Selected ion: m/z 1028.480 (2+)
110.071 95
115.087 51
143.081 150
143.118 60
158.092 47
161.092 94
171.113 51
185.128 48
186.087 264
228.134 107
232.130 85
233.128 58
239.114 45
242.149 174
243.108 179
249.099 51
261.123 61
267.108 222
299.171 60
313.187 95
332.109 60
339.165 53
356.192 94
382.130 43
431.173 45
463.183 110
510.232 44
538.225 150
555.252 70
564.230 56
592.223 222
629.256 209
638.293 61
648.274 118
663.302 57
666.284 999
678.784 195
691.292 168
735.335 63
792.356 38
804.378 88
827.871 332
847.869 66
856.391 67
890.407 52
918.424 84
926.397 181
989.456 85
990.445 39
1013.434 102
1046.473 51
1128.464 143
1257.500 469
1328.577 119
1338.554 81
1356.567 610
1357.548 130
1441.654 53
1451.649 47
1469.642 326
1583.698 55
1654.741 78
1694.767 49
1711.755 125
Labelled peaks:
161.092	y2
232.130	y3
267.108	b2
382.130	b3
538.225	b5
666.284	b6
926.397	b8
1013.434	b9
1128.464	b10
1257.500	b11
629.256	b11++
1356.567	b12
678.784	b12++
1469.642	b13
735.335	b13++
1583.698	b14
792.356	b14++
1654.741	b15
827.871	b15++
1711.755	b16
856.391	b16++
143.081	y2-H2O
249.099	b2-H2O
648.274	b6-H2O
1338.554	b12-H2O
1451.649	b13-H2O
847.869	b16-NH3++
239.114	a2
510.232	a5
638.293	a6
1328.577	a12
1441.654	a13
143.118	int(GI-CO)
158.092	int(NA-CO)
171.113	int(GI)
185.128	int(IA)
186.087	int(NA)
228.134	int(VQ)
233.128	int(PY-CO)
242.149	int(AGI)
243.108	int(NAG)
261.123	int(PY)
299.171	int(INA)
313.187	int(AGIA)
332.109	int(SDE)
356.192	int(INAG)
463.183	int(PYSD)
592.223	int(PYSDE)
691.292	int(PYSDEV)
110.071	imm H
Candidates, best first:
1) HEN(+0.98)GVQPYSDEVINAGIAAA (prob. 0.95)
PTMs: deamidation on N3; Formula: C88H134N24O33; Cleavages seen: 15 of 19; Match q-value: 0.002; Measured neutral mass: 2054.945 Da

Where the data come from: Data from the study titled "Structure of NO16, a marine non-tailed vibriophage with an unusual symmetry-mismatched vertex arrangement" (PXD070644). Species listed for the study: Vibrio anguillarum and Elsinorevirus NO16. Conditions of this sample: strain: NO16; material: purified virions; extract: S-Trap trypsin digestion; genome: MH730557. Protease: trypsin. MS2 spectra: HCD, acquired on Orbitrap Exploris 240.